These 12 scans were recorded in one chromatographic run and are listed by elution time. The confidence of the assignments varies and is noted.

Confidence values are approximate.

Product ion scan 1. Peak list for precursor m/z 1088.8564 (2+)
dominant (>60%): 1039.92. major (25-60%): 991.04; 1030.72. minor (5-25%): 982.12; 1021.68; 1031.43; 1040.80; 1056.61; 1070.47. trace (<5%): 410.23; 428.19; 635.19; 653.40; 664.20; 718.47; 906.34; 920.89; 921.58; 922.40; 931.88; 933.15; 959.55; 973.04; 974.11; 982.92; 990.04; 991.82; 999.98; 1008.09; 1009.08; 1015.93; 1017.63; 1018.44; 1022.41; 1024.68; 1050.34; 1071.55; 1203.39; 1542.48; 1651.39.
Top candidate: AM[+15.9949]GDEDS[+79.9663]GDS[+79.9663]DTS[+79.9663]PKPSPK (tentative); or AM[+15.9949]GDEDS[+79.9663]GDSDT[+79.9663]S[+79.9663]PKPSPK (speculative); or AM[+15.9949]GDEDS[+79.9663]GDS[+79.9663]DT[+79.9663]SPKPSPK (speculative)
Annotation for the first candidate: 428.19 -> y4; 653.40 -> y6; 921.58 -> y8; 1203.39 -> y10; 1542.48 -> y13; 635.19 -> b6; 974.11 -> b9; 410.23 -> y4-H2O; 1018.44 -> y9-H2O; 1651.39 -> b15-H3PO4; 1039.92 -> prec-H3PO4++; 922.40 -> y8 M+1

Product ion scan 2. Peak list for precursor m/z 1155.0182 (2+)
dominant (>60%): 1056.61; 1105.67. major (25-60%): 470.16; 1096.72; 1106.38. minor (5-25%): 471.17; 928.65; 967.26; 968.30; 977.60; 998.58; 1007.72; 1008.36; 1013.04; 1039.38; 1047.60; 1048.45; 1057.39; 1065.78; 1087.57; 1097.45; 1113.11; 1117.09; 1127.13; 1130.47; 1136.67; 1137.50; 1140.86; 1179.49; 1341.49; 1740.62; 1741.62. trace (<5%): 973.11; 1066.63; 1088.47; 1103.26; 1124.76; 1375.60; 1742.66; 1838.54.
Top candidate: VPSAPGQES[+79.9663]PVPDTKST[+79.9663]PPTR as its M+1 isotope (tentative); or VPSAPGQES[+79.9663]PVPDTKS[+79.9663]TPPTR as its M+1 isotope (speculative); or VPSAPGQES[+79.9663]PVPDT[+79.9663]KSTPPTR as its M+1 isotope (speculative)
Species: Mus musculus
Annotation for the first candidate: 470.16 -> y4; 967.26 -> y8; 1179.49 -> y10; 1375.60 -> y12; 977.60 -> y17++; 1013.04 -> y18++; 1056.61 -> y19++; 1341.49 -> b13; 1047.60 -> y19-H2O++; 1740.62 -> b17-H3PO4; 1007.72 -> y19-H3PO4++ or b19-H2O++; 1105.67 -> prec-H3PO4++; 471.17 -> y4 M+1; 1741.62 -> b17-H3PO4 M+1

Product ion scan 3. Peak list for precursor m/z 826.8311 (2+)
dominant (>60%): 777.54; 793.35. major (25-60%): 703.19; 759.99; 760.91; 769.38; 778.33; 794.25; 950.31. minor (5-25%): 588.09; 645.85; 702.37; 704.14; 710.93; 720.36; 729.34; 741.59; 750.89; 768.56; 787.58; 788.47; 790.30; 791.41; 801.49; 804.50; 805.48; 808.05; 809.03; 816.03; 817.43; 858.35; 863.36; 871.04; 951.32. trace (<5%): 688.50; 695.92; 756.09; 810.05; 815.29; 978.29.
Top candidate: none found

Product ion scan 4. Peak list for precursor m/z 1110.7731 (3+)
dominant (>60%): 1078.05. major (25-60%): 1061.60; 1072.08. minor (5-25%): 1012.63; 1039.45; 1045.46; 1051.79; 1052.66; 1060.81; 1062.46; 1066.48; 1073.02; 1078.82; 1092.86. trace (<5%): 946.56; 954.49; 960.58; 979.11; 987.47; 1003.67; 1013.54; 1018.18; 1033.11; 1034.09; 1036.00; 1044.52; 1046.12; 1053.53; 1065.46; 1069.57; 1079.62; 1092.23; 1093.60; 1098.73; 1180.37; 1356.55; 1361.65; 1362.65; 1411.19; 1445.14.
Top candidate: HSSDVLKEESEDDQNHS[+79.9663]DEDNTEVS[+79.9663]PVK as its M+1 isotope (speculative); or HS[+79.9663]SDVLKEESEDDQNHSDEDNTEVS[+79.9663]PVK as its M+1 isotope (speculative); or HSS[+79.9663]DVLKEESEDDQNHSDEDNTEVS[+79.9663]PVK as its M+1 isotope (speculative); or HSSDVLKEESEDDQNHS[+79.9663]DEDN[+0.9840]TEVS[+79.9663]PVK (speculative)
Annotation for the first candidate: 987.47 -> y16++; 1356.55 -> b12; 1060.81 -> y18-H3PO4++; 960.58 -> b17-H3PO4++; 1445.14 -> b25-H3PO4++; 1078.05 -> prec-H3PO4+++

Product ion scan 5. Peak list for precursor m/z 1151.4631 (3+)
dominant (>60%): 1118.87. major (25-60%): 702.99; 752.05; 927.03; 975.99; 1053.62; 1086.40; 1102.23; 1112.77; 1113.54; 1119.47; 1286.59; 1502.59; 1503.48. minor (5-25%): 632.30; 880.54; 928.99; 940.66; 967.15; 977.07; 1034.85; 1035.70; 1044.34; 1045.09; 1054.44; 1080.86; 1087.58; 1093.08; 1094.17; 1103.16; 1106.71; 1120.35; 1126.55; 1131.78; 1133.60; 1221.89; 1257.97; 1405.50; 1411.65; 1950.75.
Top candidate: SSTEARPGTS[+79.9663]TAGTPDGPEAPPGPDAS[+79.9663]PDAS[+79.9663]FGK (speculative); or SSTEARPGTSTAGT[+79.9663]PDGPEAPPGPDAS[+79.9663]PDAS[+79.9663]FGK (speculative); or SS[+79.9663]TEARPGTSTAGTPDGPEAPPGPDAS[+79.9663]PDAS[+79.9663]FGK (speculative); or SSTEARPGT[+79.9663]STAGTPDGPEAPPGPDAS[+79.9663]PDAS[+79.9663]FGK (speculative)
Annotation for the first candidate: 1405.50 -> y13; 1502.59 -> y14; 752.05 -> y14++; 928.99 -> y18++; 1034.85 -> y20++; 632.30 -> b6; 940.66 -> b19++; 1950.75 -> b20; 975.99 -> b20++; 702.99 -> y14-H3PO4++; 1286.59 -> b14-H3PO4; 927.03 -> b20-H3PO4++; 967.15 -> b20-H2O++; 1118.87 -> prec-H3PO4+++; 1503.48 -> y14 M+1

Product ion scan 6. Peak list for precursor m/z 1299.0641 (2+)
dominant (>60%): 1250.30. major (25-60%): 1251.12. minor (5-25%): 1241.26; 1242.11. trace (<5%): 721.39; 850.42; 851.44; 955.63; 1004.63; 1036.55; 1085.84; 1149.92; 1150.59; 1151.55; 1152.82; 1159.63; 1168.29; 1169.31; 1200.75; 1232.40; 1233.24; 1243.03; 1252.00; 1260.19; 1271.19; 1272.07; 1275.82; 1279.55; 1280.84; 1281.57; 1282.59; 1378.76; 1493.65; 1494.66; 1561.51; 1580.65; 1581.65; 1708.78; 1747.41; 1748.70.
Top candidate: ISENYS[+79.9663]DKSDVENADESSSSILK (tentative); or IS[+79.9663]ENYSDKSDVENADESSSSILK (speculative); or ISENY[+79.9663]SDKSDVENADESSSSILK (speculative)
Species: Mus musculus
Annotation for the first candidate: 721.39 -> y7; 850.42 -> y8; 1150.59 -> y11; 1580.65 -> y15; 1250.30 -> prec-H3PO4++; 851.44 -> y8 M+1; 1151.55 -> y11 M+1; 1581.65 -> y15 M+1

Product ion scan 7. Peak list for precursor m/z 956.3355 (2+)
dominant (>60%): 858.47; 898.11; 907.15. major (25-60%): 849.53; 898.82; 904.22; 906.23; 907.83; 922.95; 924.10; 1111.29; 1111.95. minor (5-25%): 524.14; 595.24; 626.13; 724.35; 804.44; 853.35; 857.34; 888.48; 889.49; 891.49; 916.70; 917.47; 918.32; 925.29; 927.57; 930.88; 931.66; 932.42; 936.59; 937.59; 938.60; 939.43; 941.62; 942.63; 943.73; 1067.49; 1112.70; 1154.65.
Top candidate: VVS[+79.9663]S[+79.9663]TS[+79.9663]EEEEAFTEK (tentative); or VVS[+79.9663]ST[+79.9663]S[+79.9663]EEEEAFTEK (speculative); or VVS[+79.9663]S[+79.9663]T[+79.9663]SEEEEAFTEK (speculative); or VVSS[+79.9663]T[+79.9663]S[+79.9663]EEEEAFTEK (speculative)
Species: Mus musculus
Annotation for the first candidate: 524.14 -> y4; 595.24 -> y5; 724.35 -> y6; 853.35 -> y7; 1111.29 -> y9; 857.34 -> y13++; 907.15 -> prec-H3PO4++

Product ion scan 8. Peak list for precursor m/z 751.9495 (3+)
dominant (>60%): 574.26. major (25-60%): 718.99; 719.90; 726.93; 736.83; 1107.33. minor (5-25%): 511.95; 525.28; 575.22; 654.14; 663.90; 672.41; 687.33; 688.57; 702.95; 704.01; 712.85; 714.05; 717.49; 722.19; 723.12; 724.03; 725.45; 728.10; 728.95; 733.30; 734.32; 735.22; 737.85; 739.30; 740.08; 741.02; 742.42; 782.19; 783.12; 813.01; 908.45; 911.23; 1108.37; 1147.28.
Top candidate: ASLS[+79.9663]PMDEPVPDS[+79.9663]ES[+79.9663]PVEK (tentative); or AS[+79.9663]LSPMDEPVPDS[+79.9663]ES[+79.9663]PVEK (speculative)
Annotation for the first candidate: 1147.28 -> y9; 574.26 -> y9++; 672.41 -> y11++; 736.83 -> y12++; 908.45 -> y15++; 782.19 -> b7; 911.23 -> b8; 1107.33 -> b10; 525.28 -> y9-H3PO4++; 718.99 -> prec-H3PO4+++; 783.12 -> b7 M+1; 1108.37 -> b10 M+1

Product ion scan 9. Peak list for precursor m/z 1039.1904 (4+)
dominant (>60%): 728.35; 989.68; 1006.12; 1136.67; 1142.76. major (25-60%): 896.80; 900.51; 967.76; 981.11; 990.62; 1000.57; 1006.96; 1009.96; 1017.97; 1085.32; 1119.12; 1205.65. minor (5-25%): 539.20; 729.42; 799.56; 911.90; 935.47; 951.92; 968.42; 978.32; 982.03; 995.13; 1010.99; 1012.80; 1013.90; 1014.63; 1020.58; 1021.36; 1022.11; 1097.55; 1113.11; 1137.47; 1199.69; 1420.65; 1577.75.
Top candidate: unidentified

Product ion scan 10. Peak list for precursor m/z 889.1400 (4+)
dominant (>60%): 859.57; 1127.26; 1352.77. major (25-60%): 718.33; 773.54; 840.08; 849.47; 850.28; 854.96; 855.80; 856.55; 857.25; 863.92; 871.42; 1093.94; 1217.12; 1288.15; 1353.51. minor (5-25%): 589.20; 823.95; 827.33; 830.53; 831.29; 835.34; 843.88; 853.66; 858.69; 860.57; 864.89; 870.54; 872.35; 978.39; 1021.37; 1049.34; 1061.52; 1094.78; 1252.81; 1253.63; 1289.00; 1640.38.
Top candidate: KLGGLLPAGGEN[+0.9840]GPEAT[+79.9663]DVSDEDEAAEMEDEAVR as its M+1 isotope (tentative); or KLGGLLPAGGENGPEATDVS[+79.9663]DEDEAAEMEDEAVR as its M+2 isotope (speculative); or KLGGLLPAGGENGPEAT[+79.9663]DVSDEDEAAEMEDEAVR as its M+2 isotope (speculative)
Species: Mus musculus
Annotation for the first candidate: 589.20 -> y5; 718.33 -> y6; 849.47 -> y7; 978.39 -> y8; 1049.34 -> y9; 1217.12 -> b24++; 1252.81 -> b25++; 1288.15 -> b26++; 1352.77 -> b27++; 1640.38 -> b32++; 773.54 -> b17-H3PO4++; 850.28 -> y7 M+1

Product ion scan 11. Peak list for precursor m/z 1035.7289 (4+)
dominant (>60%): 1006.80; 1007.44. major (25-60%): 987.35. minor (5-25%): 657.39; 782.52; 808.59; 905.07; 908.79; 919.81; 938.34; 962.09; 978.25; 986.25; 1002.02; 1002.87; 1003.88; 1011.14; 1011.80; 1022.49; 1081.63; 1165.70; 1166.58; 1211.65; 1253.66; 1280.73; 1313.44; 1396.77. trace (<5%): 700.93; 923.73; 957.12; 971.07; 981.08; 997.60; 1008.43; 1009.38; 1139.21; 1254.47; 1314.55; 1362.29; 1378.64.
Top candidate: QS[+79.9663]PDHPTLGASVLHITENGPTEVDYSPSDIQDSSLSHK as its M+1 isotope (tentative); or QSPDHPTLGAS[+79.9663]VLHITENGPTEVDYSPSDIQDSSLSHK as its M+1 isotope (speculative); or QSPDHPT[+79.9663]LGASVLHITENGPTEVDYSPSDIQDSSLSHK as its M+1 isotope (speculative)
Annotation for the first candidate: 1313.44 -> y12; 657.39 -> y12++; 700.93 -> y13++; 782.52 -> y14++; 1081.63 -> y20++; 1378.64 -> y25++; 1165.70 -> y33+++; 1211.65 -> y34+++; 938.34 -> b8-H2O; 1011.14 -> prec-H3PO4++++; 1314.55 -> y12 M+1

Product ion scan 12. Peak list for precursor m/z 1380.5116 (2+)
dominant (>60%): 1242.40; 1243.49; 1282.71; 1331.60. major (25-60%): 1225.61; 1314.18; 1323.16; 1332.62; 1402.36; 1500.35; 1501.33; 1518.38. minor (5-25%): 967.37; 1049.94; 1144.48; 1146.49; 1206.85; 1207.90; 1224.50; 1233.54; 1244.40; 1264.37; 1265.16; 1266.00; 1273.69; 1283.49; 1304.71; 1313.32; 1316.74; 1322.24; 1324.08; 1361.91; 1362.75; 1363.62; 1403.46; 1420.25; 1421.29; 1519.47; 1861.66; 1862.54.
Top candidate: EKEPAEGNES[+79.9663]S[+79.9663]EAPS[+79.9663]PVNAMNSFV (speculative); or EKEPAEGNES[+79.9663]S[+79.9663]EAPSPVNAMNS[+79.9663]FV (speculative)
Annotation for the first candidate: 1242.40 -> y11; 1313.32 -> y12; 1518.38 -> b13; 1144.48 -> y11-H3PO4; 1224.50 -> y11-H2O; 967.37 -> b9-NH3; 1420.25 -> b13-H3PO4; 1500.35 -> b13-H2O; 1331.60 -> prec-H3PO4++; 1243.49 -> y11 M+1; 1501.33 -> b13-H2O M+1; 1519.47 -> b13 M+1

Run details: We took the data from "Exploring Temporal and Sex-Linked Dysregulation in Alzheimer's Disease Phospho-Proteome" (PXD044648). The sample was prepared from Mus musculus. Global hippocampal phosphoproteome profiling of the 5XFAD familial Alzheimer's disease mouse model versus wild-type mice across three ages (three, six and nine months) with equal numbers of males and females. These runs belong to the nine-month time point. Hippocampus lysed in 2% SDS with protease/phosphatase inhibitors, FASP digestion with LysC/trypsin, C18 desalting, TiO2 phosphopeptide enrichment; 300 ng injected, randomized; NanoAcquity UPLC with Orbitrap Elite LC-MS/MS. Sample conditions: material: hippocampus; time: 9 months of age; extract: TiO2-enriched phosphopeptides. Enzymatic digestion was performed using trypsin. Acquisition details: instrument LTQ Orbitrap Elite, fragmentation CID. The fragment scans are low resolution (about ±0.5 m/z).